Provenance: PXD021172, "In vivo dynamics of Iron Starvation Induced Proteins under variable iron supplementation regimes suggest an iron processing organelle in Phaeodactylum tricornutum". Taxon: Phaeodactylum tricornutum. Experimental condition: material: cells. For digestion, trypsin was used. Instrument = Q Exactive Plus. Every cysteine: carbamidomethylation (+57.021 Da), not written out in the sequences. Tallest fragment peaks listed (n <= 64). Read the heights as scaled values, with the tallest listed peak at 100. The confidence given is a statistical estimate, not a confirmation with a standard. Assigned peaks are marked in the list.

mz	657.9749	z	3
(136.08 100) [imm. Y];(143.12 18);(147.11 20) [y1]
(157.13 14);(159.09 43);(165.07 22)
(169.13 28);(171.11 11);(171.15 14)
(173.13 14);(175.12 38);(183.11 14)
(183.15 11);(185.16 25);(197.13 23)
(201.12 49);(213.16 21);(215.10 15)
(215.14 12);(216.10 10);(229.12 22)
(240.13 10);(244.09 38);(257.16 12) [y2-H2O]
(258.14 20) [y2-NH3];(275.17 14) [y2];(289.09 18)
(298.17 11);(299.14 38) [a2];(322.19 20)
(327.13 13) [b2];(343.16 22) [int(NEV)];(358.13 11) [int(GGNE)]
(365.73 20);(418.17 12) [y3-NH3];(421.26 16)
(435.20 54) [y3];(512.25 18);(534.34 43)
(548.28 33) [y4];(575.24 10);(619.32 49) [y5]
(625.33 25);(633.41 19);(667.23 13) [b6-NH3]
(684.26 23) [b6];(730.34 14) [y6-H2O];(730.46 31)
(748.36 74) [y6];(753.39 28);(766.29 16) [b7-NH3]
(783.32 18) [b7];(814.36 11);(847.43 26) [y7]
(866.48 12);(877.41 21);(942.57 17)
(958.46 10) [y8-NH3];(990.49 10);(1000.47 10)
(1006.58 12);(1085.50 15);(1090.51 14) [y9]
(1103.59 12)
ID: YYGGNEVVDQVEALCQK
Conf.: very strong
Modifications: only the fixed ones; Chemical formula: C85H130N22O30S; Calculated mass: 1970.9044 Da; Matched intensity: 42%; Bond coverage: 11 of 16; From protein: Serine hydroxymethyltransferase (PTTT1_LOCUS44092, A0A8J9TKJ8); Taxon: Phaeodactylum tricornutum